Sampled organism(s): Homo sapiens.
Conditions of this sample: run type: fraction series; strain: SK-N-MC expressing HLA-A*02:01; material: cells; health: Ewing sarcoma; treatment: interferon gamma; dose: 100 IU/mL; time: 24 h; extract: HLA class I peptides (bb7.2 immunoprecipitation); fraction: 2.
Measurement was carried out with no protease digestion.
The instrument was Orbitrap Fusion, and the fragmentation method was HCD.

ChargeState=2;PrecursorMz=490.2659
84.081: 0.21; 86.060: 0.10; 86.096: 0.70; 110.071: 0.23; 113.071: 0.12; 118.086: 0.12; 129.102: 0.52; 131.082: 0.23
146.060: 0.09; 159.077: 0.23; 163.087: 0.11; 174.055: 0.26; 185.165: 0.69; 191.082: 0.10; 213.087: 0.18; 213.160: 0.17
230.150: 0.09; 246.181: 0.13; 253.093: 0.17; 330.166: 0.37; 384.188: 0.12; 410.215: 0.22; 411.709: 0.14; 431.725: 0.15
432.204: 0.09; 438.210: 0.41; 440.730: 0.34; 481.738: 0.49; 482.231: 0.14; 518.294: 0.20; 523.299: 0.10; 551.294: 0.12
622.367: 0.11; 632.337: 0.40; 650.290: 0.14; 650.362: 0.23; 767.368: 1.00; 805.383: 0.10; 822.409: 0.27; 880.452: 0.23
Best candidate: VLGKDHPDV
Confidence in the match: almost certain
Alternatives: none in contention
Mods: none
Theoretical neutral mass: 978.5134 Da
Precursor error: +3.9 ppm
Source protein: Kinesin light chain 1 (KLC1, Q07866)
Position in protein: 330-338
Species: Homo sapiens
Precursor neutral mass: 978.517 Da
Stretches of unproven order: G3-H6, P7-D8
Assignments:
- K-NH3 immonium, 84.081
- L/I immonium, 86.096
- H immonium, 110.071
- y1, 118.086
- a2, 185.165
- int PD, 213.087
- b2, 213.160
- int DH, 253.093
- y3, 330.166
- y7(2+), 384.188
- b8(2+), 431.725
- int GKDH, 438.210
- y8(2+), 440.730
- a6, 622.367
- b6, 650.362
- y7, 767.368
- y8, 880.452